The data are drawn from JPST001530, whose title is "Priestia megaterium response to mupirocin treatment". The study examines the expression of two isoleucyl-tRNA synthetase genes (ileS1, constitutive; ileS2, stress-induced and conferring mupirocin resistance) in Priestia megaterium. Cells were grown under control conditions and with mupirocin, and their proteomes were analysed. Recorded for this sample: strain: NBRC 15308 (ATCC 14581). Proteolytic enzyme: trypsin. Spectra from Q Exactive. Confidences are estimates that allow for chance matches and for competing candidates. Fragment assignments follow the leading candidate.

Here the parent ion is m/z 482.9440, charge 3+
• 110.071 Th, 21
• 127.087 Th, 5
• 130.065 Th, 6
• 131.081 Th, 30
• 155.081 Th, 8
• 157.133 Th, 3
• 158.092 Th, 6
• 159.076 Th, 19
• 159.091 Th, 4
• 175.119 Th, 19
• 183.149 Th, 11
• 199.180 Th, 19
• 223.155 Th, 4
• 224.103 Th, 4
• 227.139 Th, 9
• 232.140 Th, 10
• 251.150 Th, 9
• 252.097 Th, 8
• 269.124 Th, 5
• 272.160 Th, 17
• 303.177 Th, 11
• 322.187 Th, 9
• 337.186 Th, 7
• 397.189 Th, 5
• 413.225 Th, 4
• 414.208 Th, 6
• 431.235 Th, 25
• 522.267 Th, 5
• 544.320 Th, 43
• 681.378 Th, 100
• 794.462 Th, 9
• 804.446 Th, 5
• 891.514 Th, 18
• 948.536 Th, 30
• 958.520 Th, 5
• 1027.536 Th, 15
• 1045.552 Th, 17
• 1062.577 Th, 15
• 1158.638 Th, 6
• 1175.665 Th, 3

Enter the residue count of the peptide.
A total of 14 residues.

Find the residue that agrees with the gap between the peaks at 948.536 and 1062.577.
Here the gap is 114.041, a match for asparagine (N) with its residue mass of 114.043.

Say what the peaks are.
y1 (175.119), y3 (303.177), y4 (431.235), y5 (544.320), y6 (681.378), y7 (794.462), y8 (891.514), y9 (948.536), y10 (1062.577), y11 (1175.665), b2 (159.076), b3 (272.160), y1-17 (158.092), y4-18 (413.225), y4-17 (414.208), y10-17 (1045.552), y11-17 (1158.638), a2 (131.081), int(GP-28) (127.087), int(GP) (155.081), int(IH-28) (223.155), int(IH) (251.150), int(NGP) (269.124), Imm-H (110.071)

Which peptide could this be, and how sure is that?
SAIINGPIHLQGAR
Est. probability: 99%

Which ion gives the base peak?
At m/z 681.378: y6, corresponding to the last 6 residues (HLQGAR), charge 1+.